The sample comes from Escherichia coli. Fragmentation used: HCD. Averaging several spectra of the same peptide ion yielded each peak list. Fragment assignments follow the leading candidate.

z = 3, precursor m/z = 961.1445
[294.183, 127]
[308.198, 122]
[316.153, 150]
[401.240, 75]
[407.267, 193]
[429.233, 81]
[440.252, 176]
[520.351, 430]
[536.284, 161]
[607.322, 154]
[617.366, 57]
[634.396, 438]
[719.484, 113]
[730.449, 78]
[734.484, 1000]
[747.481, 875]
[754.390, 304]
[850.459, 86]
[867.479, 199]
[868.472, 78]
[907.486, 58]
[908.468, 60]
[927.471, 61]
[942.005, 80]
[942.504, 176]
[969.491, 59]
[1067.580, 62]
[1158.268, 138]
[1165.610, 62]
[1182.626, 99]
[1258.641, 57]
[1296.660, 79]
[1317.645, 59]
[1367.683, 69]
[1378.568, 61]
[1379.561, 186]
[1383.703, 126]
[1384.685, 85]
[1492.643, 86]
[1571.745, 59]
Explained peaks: 294.183 is y2 +FK, 536.284 is y6, 607.322 is y7 +A, 754.390 is y8 +F, 867.479 is y9 +I, 1067.580 is y11 +SL, 1182.626 is y12 +D, 1296.660 is y13 +N, 1383.703 is y14 +S, 1571.745 is y16 +GM, 1384.685 is y30++, 907.486 is b10, 1367.683 is b16, 850.459 is y9-NH3, 1165.610 is y12-NH3, 316.153 is int(DSL), 429.233 is int(DSLI), 868.472 is y9 isotope
Hits:
1) LAPVASPDGVAGGFAGMSNDSLIFAGGAGFK (fairly confident)
Mods: none
Chemical formula: C129H197N33O40S
Theoretical neutral mass: 2880.4116 Da
Intensity explained: 31%
Order not shown by the fragments: A2-V10, A11-A15, S21-L22, G26-G29, F30-K31